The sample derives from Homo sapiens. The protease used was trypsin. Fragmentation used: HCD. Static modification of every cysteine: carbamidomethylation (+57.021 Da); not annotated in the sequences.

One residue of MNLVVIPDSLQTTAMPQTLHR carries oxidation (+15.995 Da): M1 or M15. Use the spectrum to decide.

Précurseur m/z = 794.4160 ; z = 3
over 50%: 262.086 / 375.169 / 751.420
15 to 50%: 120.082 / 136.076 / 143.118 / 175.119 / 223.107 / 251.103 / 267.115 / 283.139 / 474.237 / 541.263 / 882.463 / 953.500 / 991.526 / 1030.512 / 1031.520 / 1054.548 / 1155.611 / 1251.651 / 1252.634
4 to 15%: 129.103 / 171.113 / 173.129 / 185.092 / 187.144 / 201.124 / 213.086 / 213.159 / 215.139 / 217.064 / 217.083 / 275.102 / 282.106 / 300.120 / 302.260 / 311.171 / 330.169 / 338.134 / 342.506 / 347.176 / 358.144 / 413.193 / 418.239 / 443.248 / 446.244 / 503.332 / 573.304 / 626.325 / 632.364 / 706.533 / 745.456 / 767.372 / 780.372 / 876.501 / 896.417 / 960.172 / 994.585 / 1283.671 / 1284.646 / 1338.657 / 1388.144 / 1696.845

M1 bears the modification, and the peptide is M[+15.9949]NLVVIPDSLQTTAMPQTLHR. Checked against b2 at 262.086, b3 at 375.169 and b4 at 474.237: M1 fits, no fit for M15.

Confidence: 99%
Fragment matches: 173.129 [int. SL-CO] | 175.119 [y1] | 185.092 [int. PD-CO] | 187.144 [int. TL-CO] | 201.124 [int. SL] | 213.086 [int. PD] | 213.159 [int. LV] | 215.139 [int. TL] | 262.086 [b2] | 300.120 [int. PDS] | 311.171 [b3-CH4SO] | 347.176 [a3] | 358.144 [b3-NH3] | 375.169 [b3] | 446.244 [a4] | 474.237 [b4] | 541.263 [int. PDSLQ] | 573.304 [b5] | 751.420 [y6] | 882.463 [y7] | 953.500 [y8] | 1054.548 [y9]